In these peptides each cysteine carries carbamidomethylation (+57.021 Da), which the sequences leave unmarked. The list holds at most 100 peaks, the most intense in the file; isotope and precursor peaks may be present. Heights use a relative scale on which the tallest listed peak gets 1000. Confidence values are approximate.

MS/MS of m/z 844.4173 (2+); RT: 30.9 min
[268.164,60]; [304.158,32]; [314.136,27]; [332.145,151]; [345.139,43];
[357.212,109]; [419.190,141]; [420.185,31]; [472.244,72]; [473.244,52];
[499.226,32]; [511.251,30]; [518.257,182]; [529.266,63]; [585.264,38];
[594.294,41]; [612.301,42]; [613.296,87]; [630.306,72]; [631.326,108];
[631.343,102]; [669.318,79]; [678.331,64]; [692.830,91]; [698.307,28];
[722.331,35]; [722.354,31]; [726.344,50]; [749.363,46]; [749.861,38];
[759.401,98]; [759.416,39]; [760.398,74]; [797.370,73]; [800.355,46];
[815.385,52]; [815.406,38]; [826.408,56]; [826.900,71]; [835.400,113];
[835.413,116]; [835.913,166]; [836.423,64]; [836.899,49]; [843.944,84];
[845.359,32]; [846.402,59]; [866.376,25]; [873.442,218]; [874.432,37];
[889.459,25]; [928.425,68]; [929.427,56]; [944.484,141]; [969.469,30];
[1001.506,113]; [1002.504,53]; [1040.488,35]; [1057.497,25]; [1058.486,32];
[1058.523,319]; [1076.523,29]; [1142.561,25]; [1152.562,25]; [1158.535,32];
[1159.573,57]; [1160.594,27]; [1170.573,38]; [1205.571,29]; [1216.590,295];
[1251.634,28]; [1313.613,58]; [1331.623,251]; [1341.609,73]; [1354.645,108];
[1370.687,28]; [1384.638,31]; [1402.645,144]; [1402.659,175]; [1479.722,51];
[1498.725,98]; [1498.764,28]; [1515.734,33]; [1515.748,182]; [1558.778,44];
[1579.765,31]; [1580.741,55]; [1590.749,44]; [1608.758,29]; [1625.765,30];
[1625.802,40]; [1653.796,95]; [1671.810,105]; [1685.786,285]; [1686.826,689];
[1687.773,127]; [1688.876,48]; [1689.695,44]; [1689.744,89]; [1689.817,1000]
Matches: {"ATLADGTGGANGALVDER": "near certain"}
Formula: C68H114N22O28
Matched intensity: 42%
Bonds covered: 14 of 17
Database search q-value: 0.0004
From protein: GEVED domain-containing protein (D1632_14010, A0A3M7L7G9)
Species: Chryseobacterium nematophagum
Measured neutral mass: 1686.820 Da
Peak labels: 268.164 is b3-H2O | 304.158 is y2 | 345.139 is int ADGT | 357.212 is b4 | 419.190 is y3 | 472.244 is b5 | 511.251 is b6-H2O | 518.257 is y4 | 529.266 is b6 | 612.301 is b7-H2O | 630.306 is b7 | 631.343 is y5 | 669.318 is b8-H2O | 692.830 is y15-H2O^2 | 726.344 is b9-H2O | 749.363 is y16-H2O^2 | 749.861 is y16-H2O^2 M+1 | 759.401 is y7 | 760.398 is y7 M+1 | 797.370 is b10-H2O | 815.385 is b10 | 835.413 is p-H2O^2 | 835.913 is p-NH3^2 | 873.442 is y8 | 944.484 is y9 | 1001.506 is y10 | 1002.504 is y10 M+1 | 1057.497 is b13 | 1058.523 is y11 | 1142.561 is y12-NH3 | 1152.562 is b14-H2O | 1159.573 is y12 | 1170.573 is b14 | 1216.590 is y13 | 1251.634 is b15-H2O | 1313.613 is y14-H2O | 1331.623 is y14 | 1384.638 is y15-H2O | 1402.659 is y15 | 1498.725 is y16-NH3 | 1515.734 is y16

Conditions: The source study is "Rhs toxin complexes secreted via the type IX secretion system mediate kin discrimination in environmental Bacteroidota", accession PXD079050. Source species: Chryseobacterium nematophagum. Experimental condition: material: culture supernatant (secreted proteins); genotype: wild type; time: overnight culture; extract: TCA precipitation. Cleavage enzyme: trypsin. The spectra were recorded on timsTOF HT.